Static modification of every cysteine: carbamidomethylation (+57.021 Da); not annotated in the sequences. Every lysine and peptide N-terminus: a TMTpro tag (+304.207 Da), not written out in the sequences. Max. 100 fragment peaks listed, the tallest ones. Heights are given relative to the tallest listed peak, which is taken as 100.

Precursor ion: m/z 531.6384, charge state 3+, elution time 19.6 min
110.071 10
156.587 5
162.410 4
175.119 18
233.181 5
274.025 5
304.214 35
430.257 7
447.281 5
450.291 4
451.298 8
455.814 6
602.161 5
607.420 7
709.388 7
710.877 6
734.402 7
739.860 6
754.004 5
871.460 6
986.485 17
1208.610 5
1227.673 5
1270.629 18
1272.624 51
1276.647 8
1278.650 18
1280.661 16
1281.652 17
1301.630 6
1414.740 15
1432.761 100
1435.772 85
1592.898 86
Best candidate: TAQEHDKR (confidence 0.95)
Intensity explained: 32%; Cleavages seen: 4 of 7; Protein match: Vacuolar protein sorting-associated protein VTA1 homolog (Vta1, A6JP73); Protein's organism: Rattus norvegicus; Order not shown by the fragments: T1-E4
Annotation: 175.119 -> y1+, 607.420 -> y2+, 304.214 -> y2++, 430.257 -> y4++, 734.402 -> b4+, 871.460 -> b5+, 986.485 -> b6+, 1592.898 -> parent+, 110.071 -> imm H

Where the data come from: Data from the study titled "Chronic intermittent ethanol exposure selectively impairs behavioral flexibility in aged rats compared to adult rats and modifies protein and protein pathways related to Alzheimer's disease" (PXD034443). Species: Rattus norvegicus. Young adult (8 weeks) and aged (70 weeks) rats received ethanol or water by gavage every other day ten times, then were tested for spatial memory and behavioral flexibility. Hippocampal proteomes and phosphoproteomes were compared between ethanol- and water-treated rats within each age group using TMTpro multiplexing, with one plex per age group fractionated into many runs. Experimental condition: material: hippocampus; time: aged (70 weeks old at start); tmt mix: ethanol gavage and water gavage rats; fraction: 21. Proteins were digested with trypsin. Mass spectrometer: Q Exactive HF.